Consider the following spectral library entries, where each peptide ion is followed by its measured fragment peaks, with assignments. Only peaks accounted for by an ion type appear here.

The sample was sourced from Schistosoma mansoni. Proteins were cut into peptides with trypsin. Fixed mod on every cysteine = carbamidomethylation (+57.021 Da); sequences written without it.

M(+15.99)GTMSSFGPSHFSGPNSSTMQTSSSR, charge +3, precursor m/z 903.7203
205.064,64 (b2)
242.113,5 (b3-CH4SO)
262.151,9 (y2)
288.101,18 (b3-H2O)
306.112,34 (b3)
349.183,6 (y3)
419.142,4 (b4-H2O)
436.216,14 (y4)
537.265,21 (y5)
613.274,8 (PSHFSG internal)
665.323,32 (y6)
796.361,28 (y7)
847.375,10 (y16-NH3++)
897.403,32 (y8)
984.443,41 (y9)
1071.469,43 (y10)
1185.509,15 (y11)
1282.575,29 (y12)
1322.559,4 (y13-NH3)
1339.587,84 (y13)
1408.617,9 (y14-H2O)
1426.622,100 (y14)
1573.688,73 (y15)
1710.733,6 (y16)
Match confidence: 99%

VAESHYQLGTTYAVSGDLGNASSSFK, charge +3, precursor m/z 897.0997
187.108,4 (VS internal)
237.123,7 (TY-CO internal)
260.088,4 (SGD internal)
265.118,4 (TY internal)
294.181,8 (y2)
381.213,7 (y3)
468.246,10 (y4)
524.245,3 (b5)
555.279,16 (y5)
626.317,8 (y6)
687.309,6 (b6)
740.356,5 (y7)
797.377,51 (y8)
815.367,24 (b7)
900.453,3 (a8)
910.464,26 (y9)
928.453,26 (b8)
985.470,15 (b9)
1025.488,10 (y10)
1068.511,7 (b10-H2O)
1082.509,49 (y11)
1086.518,6 (b10)
1151.541,12 (y12-H2O)
1169.548,100 (y12)
1187.567,5 (b11)
1189.558,3 (b24-H2O++)
1268.617,15 (y13)
1333.617,3 (b12-NH3)
1421.662,10 (b13)
Match confidence: 99%

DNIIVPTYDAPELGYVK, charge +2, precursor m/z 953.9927
136.075,12 (imm(Y))
181.097,2 (PT-H2O internal)
199.108,4 (PT internal)
199.180,3 (II-CO internal)
202.083,4 (a2)
213.158,3 (IV internal)
227.103,3 (PE internal)
227.176,3 (II internal)
228.134,4 (NI internal)
230.077,99 (b2)
315.166,20 (a3)
343.161,100 (b3)
456.245,26 (b4)
466.267,7 (y4)
477.199,4 (PTYD internal)
579.349,11 (y5)
805.446,38 (y7)
876.482,24 (y8)
991.509,6 (y9)
1352.675,99 (y12)
Match confidence: 99%

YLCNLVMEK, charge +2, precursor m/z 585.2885
84.045,3 (imm(E-H2O))
84.081,6 (imm(K-NH3))
86.097,31 (imm(L/I))
104.053,2 (imm(M))
129.102,8 (y1-H2O)
130.086,5 (y1-NH3)
133.043,9 (imm(C(cam)))
136.076,100 (imm(Y))
147.113,10 (y1)
228.135,1 (NL internal)
233.095,1 (ME-CO internal)
249.160,54 (a2)
258.144,7 (y2-H2O)
261.090,3 (ME internal)
274.122,2 (LC internal)
275.081,11 (CN internal)
277.154,7 (b2)
327.202,4 (NLV internal)
388.165,27 (LCN internal)
407.196,18 (y3)
437.185,2 (b3)
458.242,1 (NLVM internal)
487.233,9 (CNLV internal)
501.250,2 (LCNL internal)
506.265,14 (y4)
619.347,7 (y5)
733.392,11 (y6)
893.422,40 (y7)
1006.509,5 (y8)
Match confidence: 99%

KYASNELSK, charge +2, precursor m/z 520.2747
84.081,100 (imm(K-NH3))
86.097,11 (imm(L/I))
87.056,2 (imm(N))
101.108,5 (a1)
102.055,3 (imm(E))
129.102,64 (y1-H2O)
130.086,7 (y1-NH3)
136.076,7 (imm(Y))
147.113,7 (y1)
216.135,2 (y2-H2O)
234.145,7 (y2)
274.155,2 (b2-H2O)
331.126,3 (SNE internal)
347.230,6 (y3)
444.210,2 (SNEL internal)
590.314,2 (y5)
676.293,3 (b6-NH3)
677.343,10 (y6)
730.366,3 (y7-H2O)
748.383,38 (y7)
911.444,31 (y8)
Match confidence: 99%

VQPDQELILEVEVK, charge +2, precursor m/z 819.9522
129.102,39 (y1-H2O)
130.086,13 (y1-NH3)
147.112,31 (y1)
185.092,11 (PD-CO internal)
200.140,6 (a2)
201.123,10 (EV-CO internal)
211.108,48 (b2-NH3)
213.087,24 (PD internal)
228.134,63 (b2)
229.119,5 (EV internal)
243.135,7 (EL internal)
246.181,23 (y2)
341.145,38 (QPD internal)
356.218,5 (ELI internal)
375.225,12 (y3)
470.189,42 (PDQE internal)
474.292,24 (y4)
583.273,70 (PDQEL internal)
603.334,28 (y5)
696.355,41 (PDQELI internal)
716.420,80 (y6)
829.504,74 (y7)
942.585,53 (y8)
1071.630,24 (y9)
1199.684,18 (y10)
1314.710,25 (y11)
1411.770,100 (y12)
Match confidence: 99%